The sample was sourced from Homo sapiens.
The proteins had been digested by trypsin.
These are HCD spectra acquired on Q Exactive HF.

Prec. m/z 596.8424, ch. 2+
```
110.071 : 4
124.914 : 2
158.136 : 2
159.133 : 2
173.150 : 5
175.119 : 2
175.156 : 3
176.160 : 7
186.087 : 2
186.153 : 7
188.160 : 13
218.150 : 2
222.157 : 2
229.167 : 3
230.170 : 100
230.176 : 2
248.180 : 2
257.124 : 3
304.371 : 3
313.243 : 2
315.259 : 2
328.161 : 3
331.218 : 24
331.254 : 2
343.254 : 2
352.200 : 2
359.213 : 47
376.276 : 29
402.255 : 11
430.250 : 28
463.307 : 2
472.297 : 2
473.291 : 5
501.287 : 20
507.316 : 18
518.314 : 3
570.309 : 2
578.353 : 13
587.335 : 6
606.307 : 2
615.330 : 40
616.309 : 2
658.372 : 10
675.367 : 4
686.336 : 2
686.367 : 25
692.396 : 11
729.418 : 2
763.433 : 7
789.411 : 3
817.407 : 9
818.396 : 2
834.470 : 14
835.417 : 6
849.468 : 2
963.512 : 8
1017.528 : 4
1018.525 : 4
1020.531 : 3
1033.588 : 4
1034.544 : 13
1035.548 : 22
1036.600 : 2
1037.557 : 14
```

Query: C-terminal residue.
Lysine, symbol K.

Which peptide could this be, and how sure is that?
[+229.1629]-EAANAMK[+229.1629] - 0.99

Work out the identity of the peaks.
| m/z | ion |
|---|---|
| 186.09 | internal-AN |
| 230.17 | tag ion |
| 257.12 | internal-AAN |
| 328.16 | internal-AANA |
| 331.22 | a1 |
| 359.21 | b1 |
| 376.28 | y1 |
| 402.26 | a2 |
| 430.25 | b2 |
| 473.29 | a3 |
| 501.29 | b3 |
| 507.32 | y2 |
| 578.35 | y3 |
| 587.34 | a4 |
| 615.33 | b4 |
| 658.37 | a5 |
| 675.37 | y4-NH3 |
| 686.37 | b5 |
| 692.40 | y4 |
| 763.43 | y5 |
| 789.41 | a6 |
| 817.41 | b6 |
| 834.47 | y6 |

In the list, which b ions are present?
b1, b2, b3, b4, b5 and b6.

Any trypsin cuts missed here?
It has none.

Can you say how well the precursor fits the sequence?
The expected m/z is 596.8416, making the error +1.3 ppm.

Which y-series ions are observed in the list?
y1, y2, y3, y4, y5 and y6.